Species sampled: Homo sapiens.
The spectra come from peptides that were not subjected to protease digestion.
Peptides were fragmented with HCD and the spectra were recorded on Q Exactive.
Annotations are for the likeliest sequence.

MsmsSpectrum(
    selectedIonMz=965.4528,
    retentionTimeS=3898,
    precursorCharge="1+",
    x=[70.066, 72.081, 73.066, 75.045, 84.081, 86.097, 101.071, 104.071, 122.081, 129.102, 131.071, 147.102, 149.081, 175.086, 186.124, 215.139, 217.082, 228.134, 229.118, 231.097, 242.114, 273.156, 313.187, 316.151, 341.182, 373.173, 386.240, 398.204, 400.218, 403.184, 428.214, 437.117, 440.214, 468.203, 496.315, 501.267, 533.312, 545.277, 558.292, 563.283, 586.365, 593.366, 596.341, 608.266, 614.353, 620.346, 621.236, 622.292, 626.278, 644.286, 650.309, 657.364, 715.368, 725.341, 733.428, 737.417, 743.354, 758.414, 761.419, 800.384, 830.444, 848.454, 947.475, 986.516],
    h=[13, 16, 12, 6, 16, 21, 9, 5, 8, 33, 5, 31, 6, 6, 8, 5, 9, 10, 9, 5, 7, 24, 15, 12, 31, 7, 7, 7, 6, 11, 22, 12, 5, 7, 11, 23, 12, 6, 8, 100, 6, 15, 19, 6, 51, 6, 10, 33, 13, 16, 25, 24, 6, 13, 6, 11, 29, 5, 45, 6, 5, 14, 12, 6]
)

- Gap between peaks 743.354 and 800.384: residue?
  Spacing 57.030 -> glycine (G), residue mass 57.021.

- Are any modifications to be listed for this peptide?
  None to report.

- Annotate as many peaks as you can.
  563.283 [y6]; 650.309 [y7]; 217.082 [b2]; 316.151 [b3]; 403.184 [b4]; 644.286 [b7]; 743.354 [b8]; 800.384 [b9]; 545.277 [y6-H2O]; 626.278 [b7-H2O]; 725.341 [b8-H2O]; 242.114 [internal PSG]; 341.182 [internal PSGV]; 398.204 [internal PSGVG]; 70.066 [immonium P]; 72.081 [immonium V]

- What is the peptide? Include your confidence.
  SEVSPSGVGF - good
Probably co-isolated: VESGKLFSV (1+, m/z 965.53): 229.118 [b2]; 373.173 [b4]; 501.267 [b5]; 593.366 [y5]; 614.353 [b6]; 737.417 [y7]; 761.419 [b7]; 848.454 [b8]